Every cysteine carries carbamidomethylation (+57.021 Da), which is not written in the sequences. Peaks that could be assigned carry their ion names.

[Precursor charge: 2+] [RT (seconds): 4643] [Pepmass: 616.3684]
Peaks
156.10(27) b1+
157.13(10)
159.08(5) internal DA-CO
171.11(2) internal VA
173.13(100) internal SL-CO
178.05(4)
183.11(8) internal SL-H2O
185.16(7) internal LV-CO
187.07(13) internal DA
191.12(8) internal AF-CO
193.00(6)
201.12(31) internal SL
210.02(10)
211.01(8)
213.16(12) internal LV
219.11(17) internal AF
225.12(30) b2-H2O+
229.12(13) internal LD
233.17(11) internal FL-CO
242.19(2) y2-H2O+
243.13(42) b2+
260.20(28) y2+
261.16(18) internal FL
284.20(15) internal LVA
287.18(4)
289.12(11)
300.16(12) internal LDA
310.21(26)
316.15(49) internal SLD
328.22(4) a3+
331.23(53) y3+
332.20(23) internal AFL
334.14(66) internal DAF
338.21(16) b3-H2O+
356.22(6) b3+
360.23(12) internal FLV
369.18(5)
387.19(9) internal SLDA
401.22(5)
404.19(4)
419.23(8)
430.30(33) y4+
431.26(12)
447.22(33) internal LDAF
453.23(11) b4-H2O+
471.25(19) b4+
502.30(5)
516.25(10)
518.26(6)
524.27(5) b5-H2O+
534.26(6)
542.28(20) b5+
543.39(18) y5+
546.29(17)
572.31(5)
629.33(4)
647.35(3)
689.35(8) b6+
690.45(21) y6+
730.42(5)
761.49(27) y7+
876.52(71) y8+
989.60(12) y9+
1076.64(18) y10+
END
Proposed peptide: (ac)-LSLDAFLVALK
Reliability: 0.99
Could also be: n/a
Modified residues: acetylation on the N-terminus
Precursor mass error: -0.1 ppm
Share of listed intensity explained: 84%
Backbone bonds with an ion: 9 of 10
Protein: PCI domain-containing protein 2 (PCID2, Q5JVF3)
Protein's organism: Homo sapiens

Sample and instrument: The sample is from Homo sapiens. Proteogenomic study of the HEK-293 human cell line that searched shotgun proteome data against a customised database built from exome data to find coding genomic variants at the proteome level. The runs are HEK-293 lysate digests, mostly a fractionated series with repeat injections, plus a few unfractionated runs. MS/MS fragmentation: HCD.